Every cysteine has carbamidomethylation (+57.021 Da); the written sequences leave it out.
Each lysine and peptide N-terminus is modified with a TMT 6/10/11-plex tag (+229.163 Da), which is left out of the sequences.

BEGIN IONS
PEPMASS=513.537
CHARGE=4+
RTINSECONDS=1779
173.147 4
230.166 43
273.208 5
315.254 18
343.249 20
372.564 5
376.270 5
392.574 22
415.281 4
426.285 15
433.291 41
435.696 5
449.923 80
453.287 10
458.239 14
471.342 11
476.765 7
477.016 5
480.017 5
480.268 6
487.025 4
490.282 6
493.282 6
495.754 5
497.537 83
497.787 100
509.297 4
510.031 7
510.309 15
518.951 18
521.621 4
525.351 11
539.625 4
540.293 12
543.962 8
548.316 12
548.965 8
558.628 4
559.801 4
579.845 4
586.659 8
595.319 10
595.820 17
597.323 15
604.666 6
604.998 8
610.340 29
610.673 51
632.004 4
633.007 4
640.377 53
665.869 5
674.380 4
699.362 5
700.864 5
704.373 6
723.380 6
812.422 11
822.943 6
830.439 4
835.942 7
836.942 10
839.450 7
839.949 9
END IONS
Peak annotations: 230.166 whole tag; 315.254 a1; 343.249 b1; 376.270 y1; 392.574 y6^3; 415.281 y2-H2O; 426.285 b2-CH4SO; 433.291 y2; 449.923 y8^3; 453.287 y4^2; 490.282 b2; 497.537 precursor-CH4SO^4; 497.787 precursor-CH4SO^4 iso1; 510.309 y5^2; 525.351 b3-CH4SO; 548.316 y3; 579.845 y6-NH3^2; 640.377 b4-CH4SO; 665.869 y8-NH3^2; 674.380 y8^2; 704.373 b4; 723.380 y9-NH3^2; 812.422 b6-CH4SO
Best match: LM[+15.9949]VDGDRNKDGK
Conf.: 99%
Mods: oxidation on M2; Calculated mass: 2050.1450 Da; Intensity explained: 61%; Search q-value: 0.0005; Source protein: Plastin-3 (Pls3, Q99K51); Protein positions: 60-71; Species: Mus musculus

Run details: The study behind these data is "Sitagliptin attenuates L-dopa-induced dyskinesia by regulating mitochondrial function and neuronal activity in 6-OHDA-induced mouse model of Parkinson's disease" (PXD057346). This sample is of Mus musculus origin. Sample details: run type: fraction series; material: striatum; mixed conditions: vehicle + L-dopa and sitagliptin + L-dopa; fraction: fraction 01. Protein cleavage by trypsin. The spectra come from Orbitrap Exploris 240, and fragmentation was by HCD.